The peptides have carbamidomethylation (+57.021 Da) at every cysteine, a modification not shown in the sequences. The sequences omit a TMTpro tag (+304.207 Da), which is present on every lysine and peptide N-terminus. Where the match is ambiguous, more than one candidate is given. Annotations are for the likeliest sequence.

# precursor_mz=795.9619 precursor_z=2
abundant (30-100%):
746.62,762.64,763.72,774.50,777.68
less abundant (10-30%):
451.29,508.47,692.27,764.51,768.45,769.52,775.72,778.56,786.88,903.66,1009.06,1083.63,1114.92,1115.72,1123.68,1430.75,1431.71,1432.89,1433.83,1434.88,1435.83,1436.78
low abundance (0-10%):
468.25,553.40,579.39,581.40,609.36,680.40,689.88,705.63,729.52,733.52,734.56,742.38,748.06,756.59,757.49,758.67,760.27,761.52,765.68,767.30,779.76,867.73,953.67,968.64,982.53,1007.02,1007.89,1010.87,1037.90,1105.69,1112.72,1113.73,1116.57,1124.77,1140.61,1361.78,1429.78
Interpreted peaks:
ion	m/z
y1+	451.29
y2+	508.47
y3+	609.36
y4+	680.40
y6+	953.67
y8+	1123.68
b1+	468.25
b2+	581.40
b6+	982.53
b7+	1083.63
b8+	1140.61
y8-H2O+	1105.69
a2+	553.40
a8+	1112.72
prec-H2O++	786.88
y8+ isotope	1124.77
Sequence: YLGSWATGK 0.90
Modified residues: only the fixed ones
Molecular formula: C62[13C]14H117N13[15N]4O19
Calculated monoisotopic mass: 1589.9063 Da
Mass error: +1.9 ppm
Share of listed intensity explained: 16%
Bond coverage: 7 of 8
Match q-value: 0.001
Source protein: ADP-ribosylation factor-binding protein GGA2 (GGA2, Q9UJY4)
Taxon: Homo sapiens
Measured neutral mass: 1589.909 Da
Order not shown by the fragments: S4-W5

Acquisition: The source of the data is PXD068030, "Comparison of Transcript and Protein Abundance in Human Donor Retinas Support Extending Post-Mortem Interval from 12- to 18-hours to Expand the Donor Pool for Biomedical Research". Source species: Homo sapiens. Experimental condition: material: retina (macular punch inferior to fovea); mixed in multiplex: post-mortem interval 12 h and 18 h, 7 donors; fraction: high pH fraction 34% acetonitrile. Proteins were proteolysed with trypsin. The mass spectrometer used was Orbitrap Eclipse, with CID as the fragmentation method. Fragment m/z values are accurate only to about 0.5.